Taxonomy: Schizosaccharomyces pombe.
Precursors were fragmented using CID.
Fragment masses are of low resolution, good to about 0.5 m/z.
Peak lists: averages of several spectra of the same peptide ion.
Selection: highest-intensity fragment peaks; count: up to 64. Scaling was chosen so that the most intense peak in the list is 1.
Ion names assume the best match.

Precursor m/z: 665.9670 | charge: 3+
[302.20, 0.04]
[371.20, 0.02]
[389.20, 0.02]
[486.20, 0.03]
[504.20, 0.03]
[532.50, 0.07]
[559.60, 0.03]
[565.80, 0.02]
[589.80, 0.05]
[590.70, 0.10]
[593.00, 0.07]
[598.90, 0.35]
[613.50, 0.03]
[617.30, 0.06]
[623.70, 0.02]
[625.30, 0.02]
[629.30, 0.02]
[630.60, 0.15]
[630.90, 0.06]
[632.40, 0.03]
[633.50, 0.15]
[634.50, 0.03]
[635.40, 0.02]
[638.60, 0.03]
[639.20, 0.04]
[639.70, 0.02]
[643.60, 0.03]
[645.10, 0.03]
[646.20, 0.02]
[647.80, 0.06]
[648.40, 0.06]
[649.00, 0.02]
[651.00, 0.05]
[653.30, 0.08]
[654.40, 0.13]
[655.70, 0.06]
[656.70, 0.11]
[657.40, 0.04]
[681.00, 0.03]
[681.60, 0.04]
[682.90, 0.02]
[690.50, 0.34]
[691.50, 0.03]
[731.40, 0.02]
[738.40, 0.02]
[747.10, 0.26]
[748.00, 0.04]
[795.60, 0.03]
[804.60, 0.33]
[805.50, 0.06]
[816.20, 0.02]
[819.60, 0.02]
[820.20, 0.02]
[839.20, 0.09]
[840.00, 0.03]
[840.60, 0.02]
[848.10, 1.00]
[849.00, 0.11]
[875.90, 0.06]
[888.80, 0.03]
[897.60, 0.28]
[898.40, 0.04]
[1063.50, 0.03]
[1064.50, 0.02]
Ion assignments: y8 = 1063.50 | y8²⁺ = 532.50 | y10²⁺ = 633.50 | y11²⁺ = 690.50 | y12²⁺ = 747.10 | y13²⁺ = 804.60 | y14²⁺ = 848.10 | y15²⁺ = 897.60 | y15³⁺ = 598.90 | b3 = 302.20 | b4 = 389.20 | b5 = 504.20 | b6 = 617.30 | b7 = 731.40 | b4-H2O = 371.20 | b5-H2O = 486.20 | y14-H2O²⁺ or y14-NH3²⁺ = 839.20 | y8+i = 1064.50
Proposed sequence: SDVSDLNSDPFVM(+15.99)FNHR
Assignment confidence: 0.99
Lower-ranked matches: none close
Theoretical neutral mass: 1994.8792 Da
Order not shown by the fragments: S1-D2, S8-D9, P10-R17